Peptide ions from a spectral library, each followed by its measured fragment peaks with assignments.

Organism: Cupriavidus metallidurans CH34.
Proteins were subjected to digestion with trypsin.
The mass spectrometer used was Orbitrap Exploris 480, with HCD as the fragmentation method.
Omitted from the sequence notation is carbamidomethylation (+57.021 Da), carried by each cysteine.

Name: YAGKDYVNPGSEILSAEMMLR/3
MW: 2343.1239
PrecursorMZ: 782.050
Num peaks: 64
166.086 49
169.097 7
173.129 11
175.119 19 y1+
185.128 6
185.165 6
186.124 5
187.146 5
197.129 6
200.102 5
201.087 6
201.123 9
207.113 6 a2+
212.103 7
213.161 5
215.139 7
224.104 8
229.119 5
237.125 13
238.119 15
243.133 5
288.201 4 y2+
327.211 5
353.146 6
371.154 9 int. PGSE
419.243 5 y3+
550.284 10 y4+
554.284 4
618.303 6
679.332 10 y5+
685.917 4
718.344 8
735.446 8
735.957 5
750.363 15 y6+
792.959 71
797.388 8 b7+
831.422 7
837.395 29 y7+
860.488 15
860.996 20
874.490 100
911.197 5
911.426 13 b8+
924.037 5
932.485 5 y8-H2O+
944.543 22
950.476 30 y8+
958.538 37
960.484 9
961.468 5
979.525 5
980.549 6
988.050 14
993.045 44
1002.054 24
1023.564 17
1037.564 6
1038.071 14
1063.556 8 y9+
1192.612 7 y10+
1279.630 5 y11+
1281.582 7 b12+
1336.672 5 y12+
Certainty: confident, 99%

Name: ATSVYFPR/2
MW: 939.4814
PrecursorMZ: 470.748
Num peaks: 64
100.076 5
101.071 2
110.060 2
110.071 4
112.087 2 immonium R-NH3
115.086 3
120.081 6 immonium F
127.086 3
129.102 100
130.065 9
130.086 2
136.076 11 immonium Y
141.102 3
145.097 9 a2+
147.113 3
155.081 5 b2-H2O+
157.134 2
158.092 5 y1-NH3+
159.092 14
159.113 8
173.092 7 b2+
173.128 8
175.119 8 y1+
183.149 2
184.108 2
187.107 2
193.097 2
195.076 2
198.125 2
199.180 2
200.139 10
212.103 6
215.138 3
224.103 4
226.119 4
242.113 5 b3-H2O+
242.150 2
249.159 2
255.146 8 y2-NH3+
272.172 6 y2+
283.143 2 y4-NH3++
314.182 3
327.129 11
343.198 2
350.172 2 int. SVY
357.186 5
407.120 2
416.156 2
419.240 6 y3+
424.148 3
441.172 8
442.275 3
485.206 3
513.208 4
575.333 2
582.307 21 y4+
599.256 3
610.224 2
627.258 2
666.355 2
681.375 6 y5+
738.399 3
739.401 5
768.402 16 y6+
Certainty: confident, 99%